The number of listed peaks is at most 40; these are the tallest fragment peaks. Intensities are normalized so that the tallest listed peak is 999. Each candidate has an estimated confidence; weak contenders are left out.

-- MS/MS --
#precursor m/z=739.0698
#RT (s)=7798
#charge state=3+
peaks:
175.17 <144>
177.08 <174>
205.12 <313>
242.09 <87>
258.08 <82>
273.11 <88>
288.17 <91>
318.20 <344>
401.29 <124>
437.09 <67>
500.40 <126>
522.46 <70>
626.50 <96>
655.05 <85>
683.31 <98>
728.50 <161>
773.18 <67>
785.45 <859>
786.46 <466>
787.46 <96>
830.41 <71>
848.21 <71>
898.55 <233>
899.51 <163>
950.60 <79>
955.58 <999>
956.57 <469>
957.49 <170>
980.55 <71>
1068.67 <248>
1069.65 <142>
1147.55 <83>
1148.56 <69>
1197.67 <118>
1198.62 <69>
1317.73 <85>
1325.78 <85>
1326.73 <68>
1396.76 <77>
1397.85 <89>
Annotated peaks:
y1+	175.17
y2+	288.17
y3+	401.29
y4+	500.40
y5+	728.50
y6+	785.45
y7+	898.55
y8+	955.58
y9+	1068.67
y10+	1197.67
y11+	1325.78
y12+	1396.76
b2+	205.12
b3+	318.20
b5+	522.46
b11+	1147.55
b13+	1317.73
a2+	177.08
y6+ isotope	786.46
y7+ isotope	899.51
y8+ isotope	956.57
y9+ isotope	1069.65
b11+ isotope	1148.56
y10+ isotope	1198.62
y11+ isotope	1326.73
What it could be: {"GFLFGPSLAQELGLGC(+125.05)VLIR": "secure"}
Modified residues: N-ethylmaleimide on C16; Mass error: +0.2 ppm; Intensity explained: 81%; Backbone bonds with an ion: 15 of 19; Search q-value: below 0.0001; Source protein: Adenine phosphoribosyltransferase (APRT, P07741); Measured neutral mass: 2214.188 Da; Stretches of unproven order: G1-F2, F4-G5, P6-L8

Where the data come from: The study covers Homo sapiens and Mus musculus. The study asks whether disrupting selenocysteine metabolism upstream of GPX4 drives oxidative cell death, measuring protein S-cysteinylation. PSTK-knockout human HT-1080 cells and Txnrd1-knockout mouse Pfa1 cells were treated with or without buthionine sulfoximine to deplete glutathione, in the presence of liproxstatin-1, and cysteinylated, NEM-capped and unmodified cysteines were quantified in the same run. In situ TCA precipitation, lysis with NEM thiol blocking, acetone re-precipitation, in-gel trypsin digestion; C18 nanoLC 130-min gradient, Orbitrap Fusion Lumos with FAIMS (-40/-55/-70 V), DDA with HCD and ion-trap MS2. The proteins had been digested by trypsin. These are HCD spectra acquired on Orbitrap Fusion Lumos. Fragment m/z values are accurate only to about 0.5.